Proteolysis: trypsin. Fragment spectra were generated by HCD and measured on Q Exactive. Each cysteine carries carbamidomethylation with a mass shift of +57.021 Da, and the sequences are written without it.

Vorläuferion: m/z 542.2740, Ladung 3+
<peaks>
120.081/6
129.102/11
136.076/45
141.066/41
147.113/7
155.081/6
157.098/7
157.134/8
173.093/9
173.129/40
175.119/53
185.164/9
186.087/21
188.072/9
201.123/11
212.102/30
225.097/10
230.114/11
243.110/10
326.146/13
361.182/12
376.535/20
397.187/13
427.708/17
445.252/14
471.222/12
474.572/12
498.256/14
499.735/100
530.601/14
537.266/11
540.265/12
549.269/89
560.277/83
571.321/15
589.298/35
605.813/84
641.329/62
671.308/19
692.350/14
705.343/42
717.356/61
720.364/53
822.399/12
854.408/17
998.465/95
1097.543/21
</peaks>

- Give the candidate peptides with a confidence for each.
  GGAGTALVGSHQEVADR [secure, 99%]

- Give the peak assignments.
  y9²⁺ 499.735 | y9 998.465 | y10²⁺ 549.269 | y11²⁺ 605.813 | y12²⁺ 641.329 | y6 717.356 | y1 175.119 | y14²⁺ 720.364 | y5 589.298 | int. AGT-H2O 212.102 | y10 1097.543 | b3 186.087 | y7²⁺ 427.708 | y7 854.408 | b5-H2O 326.146 | b6-H2O 397.187 | y8²⁺ 471.222 | y3 361.182 | y10-H2O²⁺ 540.265 | int. VG-CO 129.102 | int. AGT 230.114 | b4 243.110 | b4-H2O 225.097 | int. TA 173.093 | int. VG 157.098 | int. TA-H2O 155.081

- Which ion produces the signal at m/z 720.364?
  For m/z 720.364, the assignment is y14²⁺: the last 14 residues (GTALVGSHQEVADR), charge 2+.

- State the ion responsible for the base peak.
  Ion y9²⁺ is the peak at m/z 499.735: the last 9 residues (GSHQEVADR), charge 2+.